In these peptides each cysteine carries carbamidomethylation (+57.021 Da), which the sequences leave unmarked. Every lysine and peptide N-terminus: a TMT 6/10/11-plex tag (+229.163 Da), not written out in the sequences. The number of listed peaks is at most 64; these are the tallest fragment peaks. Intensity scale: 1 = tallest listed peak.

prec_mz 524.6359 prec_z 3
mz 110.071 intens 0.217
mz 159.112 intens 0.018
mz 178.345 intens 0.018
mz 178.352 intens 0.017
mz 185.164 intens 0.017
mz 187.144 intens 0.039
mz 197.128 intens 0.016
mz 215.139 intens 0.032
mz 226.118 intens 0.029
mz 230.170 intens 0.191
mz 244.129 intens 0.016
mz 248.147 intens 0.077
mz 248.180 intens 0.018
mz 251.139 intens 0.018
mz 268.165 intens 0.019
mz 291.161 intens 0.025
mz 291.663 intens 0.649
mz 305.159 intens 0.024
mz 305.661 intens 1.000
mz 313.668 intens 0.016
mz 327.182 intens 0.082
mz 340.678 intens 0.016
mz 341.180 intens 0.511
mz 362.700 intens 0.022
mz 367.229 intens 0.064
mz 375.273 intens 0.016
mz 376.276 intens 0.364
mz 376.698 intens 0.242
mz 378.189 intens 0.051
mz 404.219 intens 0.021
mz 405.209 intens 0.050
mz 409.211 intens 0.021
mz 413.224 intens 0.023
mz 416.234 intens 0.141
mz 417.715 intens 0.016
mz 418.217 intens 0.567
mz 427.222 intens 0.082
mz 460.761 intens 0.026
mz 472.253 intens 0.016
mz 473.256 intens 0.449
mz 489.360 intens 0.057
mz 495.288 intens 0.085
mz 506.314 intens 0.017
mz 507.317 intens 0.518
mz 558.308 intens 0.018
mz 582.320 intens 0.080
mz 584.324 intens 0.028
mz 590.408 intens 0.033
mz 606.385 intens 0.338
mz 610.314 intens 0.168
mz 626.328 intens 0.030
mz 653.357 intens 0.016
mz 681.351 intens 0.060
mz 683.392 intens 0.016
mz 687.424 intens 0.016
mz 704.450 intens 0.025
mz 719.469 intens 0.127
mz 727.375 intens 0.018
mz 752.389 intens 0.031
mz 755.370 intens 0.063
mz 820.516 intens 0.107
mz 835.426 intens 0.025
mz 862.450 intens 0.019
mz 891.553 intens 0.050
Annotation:
m/z 305.661: b4++
m/z 418.217: b7-H2O++
m/z 507.317: y2
m/z 341.180: b5++
m/z 473.256: b3
m/z 376.276: y1
m/z 606.385: y3
m/z 376.698: b6++
m/z 110.071: immonium H
m/z 230.170: cleaved tag
m/z 610.314: b4
m/z 416.234: b2
m/z 719.469: y4
m/z 820.516: y5
m/z 427.222: b7++
m/z 582.320: a4
m/z 681.351: b5
m/z 891.553: y6
m/z 187.144: int. TL-CO
m/z 215.139: int. TL
m/z 752.389: b6
m/z 226.118: int. AAT-H2O
m/z 835.426: b7-H2O
m/z 197.128: int. TL-H2O
m/z 244.129: int. AAT
m/z 653.357: a5
Peptide call: ADGHAATLVMK (near certain)
Modified residues: only the fixed ones | Precursor mass error: -3.1 ppm | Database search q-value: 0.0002 | Measured neutral mass: 1570.886 Da | Order taken from the database: A1-D2

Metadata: The study's record names Homo sapiens and Mus musculus. The sample: material: patient-derived xenograft tumor; clinical group: ER-positive breast cancer; fraction: 04. The digestion used trypsin. Recorded with HCD fragmentation (instrument: LTQ Orbitrap).